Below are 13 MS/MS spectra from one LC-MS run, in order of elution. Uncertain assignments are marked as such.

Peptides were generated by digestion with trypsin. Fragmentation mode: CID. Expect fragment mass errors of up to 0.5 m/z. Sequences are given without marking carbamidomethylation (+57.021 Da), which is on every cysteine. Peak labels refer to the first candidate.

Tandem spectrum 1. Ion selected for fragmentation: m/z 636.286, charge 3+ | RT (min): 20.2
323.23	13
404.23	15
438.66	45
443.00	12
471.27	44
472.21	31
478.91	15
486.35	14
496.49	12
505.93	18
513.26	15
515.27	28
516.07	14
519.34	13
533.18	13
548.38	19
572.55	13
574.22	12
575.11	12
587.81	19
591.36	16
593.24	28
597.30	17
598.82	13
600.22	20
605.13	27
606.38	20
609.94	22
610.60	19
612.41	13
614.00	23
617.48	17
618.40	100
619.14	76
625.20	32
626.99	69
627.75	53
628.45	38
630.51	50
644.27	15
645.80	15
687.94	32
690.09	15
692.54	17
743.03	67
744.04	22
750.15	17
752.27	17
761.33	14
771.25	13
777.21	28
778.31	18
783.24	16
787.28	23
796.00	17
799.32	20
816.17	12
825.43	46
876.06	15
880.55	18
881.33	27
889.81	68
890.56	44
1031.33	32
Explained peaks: 404.23 y3 | 533.18 y4 | 777.21 y6 | 438.66 y7^2 | 496.49 y8^2 | 825.43 y14^2 | 889.81 y15^2 | 787.28 b7 | 1031.33 b9 | 687.94 b12^2 | 644.27 y5-H2O | 816.17 b14^2 or y14-H2O^2 | 630.51 precursor-H2O^3 | 778.31 y6 M+1
Peptide candidates:
1. KEEEGDVEDVDEEKEK: firm

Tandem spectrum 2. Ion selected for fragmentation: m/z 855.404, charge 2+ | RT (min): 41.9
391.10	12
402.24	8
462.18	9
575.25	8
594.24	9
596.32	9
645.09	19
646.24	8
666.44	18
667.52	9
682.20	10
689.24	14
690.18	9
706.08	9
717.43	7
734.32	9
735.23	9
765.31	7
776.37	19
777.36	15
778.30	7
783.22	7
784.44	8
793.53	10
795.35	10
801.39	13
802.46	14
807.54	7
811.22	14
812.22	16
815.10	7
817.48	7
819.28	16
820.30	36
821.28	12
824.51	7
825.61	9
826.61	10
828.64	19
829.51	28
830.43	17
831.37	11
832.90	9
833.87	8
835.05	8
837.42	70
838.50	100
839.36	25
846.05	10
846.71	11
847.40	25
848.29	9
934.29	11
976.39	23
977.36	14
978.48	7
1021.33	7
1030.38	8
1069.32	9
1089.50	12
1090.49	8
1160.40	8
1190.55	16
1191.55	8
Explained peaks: 391.10 y3 | 462.18 y4 | 575.25 y5 | 689.24 y6 | 776.37 y7 | 847.40 y8 | 976.39 y9 | 1089.50 y10 | 1160.40 y11 | 734.32 b6 | 934.29 b8 | 1021.33 b9 | 717.43 b6-NH3 | 848.29 y8 M+1 | 977.36 y9 M+1 | 1090.49 y10 M+1
Peptide candidates:
1. YQEEALEASNLAESR: firm

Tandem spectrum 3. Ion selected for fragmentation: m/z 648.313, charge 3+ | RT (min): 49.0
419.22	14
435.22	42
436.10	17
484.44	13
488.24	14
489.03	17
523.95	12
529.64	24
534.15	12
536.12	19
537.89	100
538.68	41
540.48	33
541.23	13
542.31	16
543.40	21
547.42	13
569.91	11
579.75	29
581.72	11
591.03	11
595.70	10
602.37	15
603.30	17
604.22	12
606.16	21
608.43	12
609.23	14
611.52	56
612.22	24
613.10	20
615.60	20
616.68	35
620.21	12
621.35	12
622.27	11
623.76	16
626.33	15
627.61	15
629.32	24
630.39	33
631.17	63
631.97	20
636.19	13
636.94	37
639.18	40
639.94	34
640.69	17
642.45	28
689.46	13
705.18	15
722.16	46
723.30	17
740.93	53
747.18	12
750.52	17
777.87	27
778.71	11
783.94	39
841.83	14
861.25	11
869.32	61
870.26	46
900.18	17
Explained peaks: 536.12 y4 | 722.16 y6 | 869.32 y7 | 435.22 y7^2 | 861.25 b7 | 488.24 b8^2 | 537.89 b9^2 | 611.52 b10^2 | 777.87 b13^2 | 841.83 b14^2 | 642.45 precursor-H2O^3 | 723.30 y6 M+1
Peptide candidates:
1. QGRPVCYNVFGEFQNK: firm

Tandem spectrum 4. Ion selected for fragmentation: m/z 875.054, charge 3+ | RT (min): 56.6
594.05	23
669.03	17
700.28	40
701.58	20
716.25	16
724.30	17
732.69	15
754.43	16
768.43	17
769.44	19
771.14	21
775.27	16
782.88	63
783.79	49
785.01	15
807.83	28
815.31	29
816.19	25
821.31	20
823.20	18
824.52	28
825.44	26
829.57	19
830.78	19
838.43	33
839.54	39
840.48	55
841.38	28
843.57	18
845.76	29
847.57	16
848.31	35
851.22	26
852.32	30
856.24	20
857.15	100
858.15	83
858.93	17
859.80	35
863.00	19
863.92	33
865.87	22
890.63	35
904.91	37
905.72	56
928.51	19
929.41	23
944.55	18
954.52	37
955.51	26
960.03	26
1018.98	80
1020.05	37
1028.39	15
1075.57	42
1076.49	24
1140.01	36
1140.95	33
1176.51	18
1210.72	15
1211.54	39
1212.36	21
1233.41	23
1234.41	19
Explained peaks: 754.43 y13^2 | 782.88 y14^2 | 840.48 y15^2 | 904.91 y16^2 | 954.52 y17^2 | 1075.57 y19^2 | 1140.01 y20^2 | 1211.54 y22^2 | 716.25 b7 | 815.31 b8 | 944.55 b9 | 1210.72 b22^2
Peptide candidates:
1. AMAAEIEVEDGPNDEGEMFMRPGK: good

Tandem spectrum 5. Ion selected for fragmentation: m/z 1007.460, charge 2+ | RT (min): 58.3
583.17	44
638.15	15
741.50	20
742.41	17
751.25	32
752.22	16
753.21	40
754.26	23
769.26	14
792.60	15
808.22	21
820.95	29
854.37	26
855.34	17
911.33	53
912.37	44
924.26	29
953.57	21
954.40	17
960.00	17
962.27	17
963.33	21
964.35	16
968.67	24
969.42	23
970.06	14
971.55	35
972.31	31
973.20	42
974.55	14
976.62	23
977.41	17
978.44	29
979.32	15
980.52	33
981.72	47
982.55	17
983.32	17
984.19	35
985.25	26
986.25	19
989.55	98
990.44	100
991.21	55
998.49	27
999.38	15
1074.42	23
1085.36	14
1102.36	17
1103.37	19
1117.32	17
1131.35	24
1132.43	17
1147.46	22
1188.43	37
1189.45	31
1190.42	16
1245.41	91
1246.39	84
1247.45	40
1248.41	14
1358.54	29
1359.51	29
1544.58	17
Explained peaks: 583.17 y5 | 753.21 y7 | 854.37 y8 | 911.33 y9 | 1074.42 y10 | 1131.35 y11 | 1188.43 y12 | 1245.41 y13 | 1358.54 y14 | 769.26 b8 | 1103.37 b12 | 638.15 b7-H2O | 751.25 b8-H2O | 808.22 b9-H2O | 1085.36 b12-H2O | 998.49 precursor-H2O^2 | 752.22 b8-H2O M+1 | 754.26 y7 M+1 | 855.34 y8 M+1 | 1132.43 y11 M+1 | 1189.45 y12 M+1 | 1246.39 y13 M+1 | 1359.51 y14 M+1
Peptide candidates:
1. YGSYGGALGGGYGTGLGMYGR: good

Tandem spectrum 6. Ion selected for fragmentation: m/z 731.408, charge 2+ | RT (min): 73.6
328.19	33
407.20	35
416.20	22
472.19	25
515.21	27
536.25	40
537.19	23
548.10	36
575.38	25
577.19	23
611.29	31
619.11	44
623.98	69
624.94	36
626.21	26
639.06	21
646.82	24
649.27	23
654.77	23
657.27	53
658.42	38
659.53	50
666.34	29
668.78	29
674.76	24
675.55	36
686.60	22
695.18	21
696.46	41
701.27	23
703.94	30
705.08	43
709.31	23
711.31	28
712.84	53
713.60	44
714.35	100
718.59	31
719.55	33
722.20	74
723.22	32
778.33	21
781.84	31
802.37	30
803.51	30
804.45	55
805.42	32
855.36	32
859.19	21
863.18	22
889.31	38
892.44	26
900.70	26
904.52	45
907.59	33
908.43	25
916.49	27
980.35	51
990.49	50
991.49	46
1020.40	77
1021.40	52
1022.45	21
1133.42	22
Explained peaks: 657.27 y7 | 804.45 y8 | 990.49 y9 | 472.19 b5 or y4 | 722.20 precursor-H2O^2
Peptide candidates:
1. VTGDVWFGAGVILK: fair

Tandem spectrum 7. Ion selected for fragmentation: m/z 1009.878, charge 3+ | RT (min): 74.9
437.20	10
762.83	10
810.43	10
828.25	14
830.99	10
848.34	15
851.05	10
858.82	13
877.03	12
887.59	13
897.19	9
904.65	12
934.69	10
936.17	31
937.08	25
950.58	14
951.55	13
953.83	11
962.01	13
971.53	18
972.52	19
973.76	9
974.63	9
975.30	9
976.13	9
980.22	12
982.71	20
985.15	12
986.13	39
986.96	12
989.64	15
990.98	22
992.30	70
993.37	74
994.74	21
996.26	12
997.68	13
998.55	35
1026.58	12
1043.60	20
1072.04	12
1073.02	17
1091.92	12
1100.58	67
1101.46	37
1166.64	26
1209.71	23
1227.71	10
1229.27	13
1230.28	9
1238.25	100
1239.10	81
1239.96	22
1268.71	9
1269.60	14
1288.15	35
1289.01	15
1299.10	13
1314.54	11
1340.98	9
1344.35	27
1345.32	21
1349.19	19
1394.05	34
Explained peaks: 887.59 y16^2 | 936.17 y17^2 | 993.37 y18^2 | 1072.04 y20^2 | 1100.58 y21^2 | 1209.71 y23^2 | 1238.25 y24^2 | 1288.15 y25^2 | 1344.35 y26^2 | 1394.05 y27^2 | 437.20 b4-NH3 | 810.43 b8-H2O | 1026.58 b11-NH3 | 998.55 b20-H2O^2 | 858.82 b17^2 or y25^3 | 1043.60 b11 or y19^2
Peptide candidates:
1. QIVLVGSMGGTNPNHPLNALGNGNILIWK: good

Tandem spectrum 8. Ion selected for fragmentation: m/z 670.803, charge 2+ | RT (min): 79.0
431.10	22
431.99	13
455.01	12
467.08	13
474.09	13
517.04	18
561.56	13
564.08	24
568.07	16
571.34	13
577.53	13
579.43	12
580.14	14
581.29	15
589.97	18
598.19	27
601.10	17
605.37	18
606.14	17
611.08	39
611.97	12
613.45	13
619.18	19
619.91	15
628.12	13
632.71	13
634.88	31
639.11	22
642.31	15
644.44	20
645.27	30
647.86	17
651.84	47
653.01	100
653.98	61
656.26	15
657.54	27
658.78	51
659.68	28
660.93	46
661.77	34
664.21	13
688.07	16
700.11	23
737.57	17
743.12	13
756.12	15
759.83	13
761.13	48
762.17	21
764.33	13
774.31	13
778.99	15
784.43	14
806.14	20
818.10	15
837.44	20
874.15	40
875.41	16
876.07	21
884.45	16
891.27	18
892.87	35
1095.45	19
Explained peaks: 598.19 y4 | 761.13 y5 | 874.15 y6 | 467.08 b4 | 743.12 b6 | 580.14 b5 or y4-H2O | 762.17 y5 M+1
Peptide candidates:
1. DMGYLYFFER: good

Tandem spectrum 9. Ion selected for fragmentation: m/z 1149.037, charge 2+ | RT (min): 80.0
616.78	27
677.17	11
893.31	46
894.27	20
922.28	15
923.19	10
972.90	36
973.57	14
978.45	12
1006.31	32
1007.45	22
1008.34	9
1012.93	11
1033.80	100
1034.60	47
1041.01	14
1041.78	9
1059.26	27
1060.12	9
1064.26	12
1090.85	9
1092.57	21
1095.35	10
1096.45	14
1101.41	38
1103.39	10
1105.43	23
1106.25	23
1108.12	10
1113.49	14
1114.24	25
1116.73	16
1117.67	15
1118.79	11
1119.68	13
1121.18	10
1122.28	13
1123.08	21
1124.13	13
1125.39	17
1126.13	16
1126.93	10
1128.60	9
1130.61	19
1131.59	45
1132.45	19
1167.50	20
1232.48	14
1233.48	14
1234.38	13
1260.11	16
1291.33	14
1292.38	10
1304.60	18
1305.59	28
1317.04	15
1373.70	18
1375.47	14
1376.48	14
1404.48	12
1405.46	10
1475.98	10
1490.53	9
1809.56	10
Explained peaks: 1375.47 y12 | 1490.53 y13 | 978.45 y17^2 | 1092.57 y19^2 | 922.28 b8 | 1304.60 y11 or b12-NH3 | 923.19 b8 M+1 | 1376.48 y12 M+1
Peptide candidates:
1. LPMFGCTDATQVLAEVQECK: good

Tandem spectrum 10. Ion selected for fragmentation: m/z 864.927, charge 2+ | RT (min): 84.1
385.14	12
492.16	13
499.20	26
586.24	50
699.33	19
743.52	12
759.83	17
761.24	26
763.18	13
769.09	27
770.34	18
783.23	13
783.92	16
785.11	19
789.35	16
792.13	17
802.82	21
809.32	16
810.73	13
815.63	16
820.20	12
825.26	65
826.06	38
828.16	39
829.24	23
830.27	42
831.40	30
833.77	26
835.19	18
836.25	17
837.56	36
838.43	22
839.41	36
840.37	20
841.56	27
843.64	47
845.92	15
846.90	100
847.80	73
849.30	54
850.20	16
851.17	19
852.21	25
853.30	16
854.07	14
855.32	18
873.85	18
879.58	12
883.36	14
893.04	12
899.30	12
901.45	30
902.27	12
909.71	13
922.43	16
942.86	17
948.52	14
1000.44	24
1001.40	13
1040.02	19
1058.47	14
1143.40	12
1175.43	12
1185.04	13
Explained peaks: 385.14 y3 | 499.20 y4 | 586.24 y5 | 699.33 y6 | 770.34 y7 | 901.45 y8 | 1000.44 y9 | 828.16 b7 | 1143.40 b10 | 883.36 y8-H2O | 829.24 b7 M+1 | 902.27 y8 M+1 | 1001.40 y9 M+1
Peptide candidates:
1. YGMTEFVMAISNPIR: tentative
2. YGMTEFVMALSNPLR: tentative

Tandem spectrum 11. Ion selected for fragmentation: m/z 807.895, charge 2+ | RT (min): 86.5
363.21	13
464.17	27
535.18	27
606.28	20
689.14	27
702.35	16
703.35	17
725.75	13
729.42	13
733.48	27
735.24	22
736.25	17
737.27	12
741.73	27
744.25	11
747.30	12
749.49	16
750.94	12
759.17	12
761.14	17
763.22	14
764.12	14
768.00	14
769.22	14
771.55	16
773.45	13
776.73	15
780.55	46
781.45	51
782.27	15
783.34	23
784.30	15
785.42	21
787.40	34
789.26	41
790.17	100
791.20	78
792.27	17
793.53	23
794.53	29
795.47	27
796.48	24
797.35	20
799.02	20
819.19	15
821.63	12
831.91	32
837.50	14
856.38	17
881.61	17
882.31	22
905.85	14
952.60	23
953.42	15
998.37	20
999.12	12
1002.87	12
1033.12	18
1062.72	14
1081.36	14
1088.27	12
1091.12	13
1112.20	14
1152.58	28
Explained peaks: 363.21 y3 | 464.17 y4 | 535.18 y5 | 606.28 y6 | 735.24 y7 | 882.31 y8 | 799.02 precursor-H2O^2
Peptide candidates:
1. ELVYDLFEAATGMR: good

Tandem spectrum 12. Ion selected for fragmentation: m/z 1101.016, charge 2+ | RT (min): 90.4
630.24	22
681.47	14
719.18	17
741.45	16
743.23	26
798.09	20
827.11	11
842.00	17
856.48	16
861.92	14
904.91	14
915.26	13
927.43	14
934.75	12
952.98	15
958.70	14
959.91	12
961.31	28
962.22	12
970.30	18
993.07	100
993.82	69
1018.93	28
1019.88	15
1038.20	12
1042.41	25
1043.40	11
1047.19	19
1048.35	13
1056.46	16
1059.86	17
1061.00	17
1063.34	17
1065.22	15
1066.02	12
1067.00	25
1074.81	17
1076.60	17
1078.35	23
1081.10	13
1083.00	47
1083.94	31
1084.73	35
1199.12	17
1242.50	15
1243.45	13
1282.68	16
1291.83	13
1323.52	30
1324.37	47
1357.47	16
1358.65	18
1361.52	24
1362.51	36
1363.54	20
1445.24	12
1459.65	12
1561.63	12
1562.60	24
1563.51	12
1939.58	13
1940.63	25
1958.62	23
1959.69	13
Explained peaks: 630.24 y6 | 743.23 y7 | 856.48 y8 | 927.43 y9 | 1042.41 y10 | 1242.50 y12 | 1357.47 y13 | 1561.63 y15 | 934.75 y17^2 | 827.11 b7-NH3 | 1940.63 b18-NH3 | 1043.40 y10 M+1 | 1243.45 y12 M+1
Peptide candidates:
1. MSNFCGFDSLDALIDATVPK: good

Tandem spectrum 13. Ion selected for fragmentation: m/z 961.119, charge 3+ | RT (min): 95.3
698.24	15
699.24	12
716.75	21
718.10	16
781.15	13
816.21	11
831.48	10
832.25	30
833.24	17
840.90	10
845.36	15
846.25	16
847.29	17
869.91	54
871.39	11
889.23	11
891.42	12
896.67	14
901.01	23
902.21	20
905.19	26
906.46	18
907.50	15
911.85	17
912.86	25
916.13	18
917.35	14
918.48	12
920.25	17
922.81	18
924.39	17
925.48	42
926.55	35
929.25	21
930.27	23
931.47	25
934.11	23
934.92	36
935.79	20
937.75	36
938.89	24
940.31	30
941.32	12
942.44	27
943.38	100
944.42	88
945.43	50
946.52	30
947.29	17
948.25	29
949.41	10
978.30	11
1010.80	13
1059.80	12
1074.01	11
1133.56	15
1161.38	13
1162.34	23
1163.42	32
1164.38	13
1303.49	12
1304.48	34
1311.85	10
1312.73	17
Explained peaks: 832.25 y7 | 1312.73 y23^2 | 1311.85 b24^2 | 847.29 b8 or b16^2 | 833.24 y7 M+1
Peptide candidates:
1. GAEPSEFEESVAQALFDLENTNNELK: tentative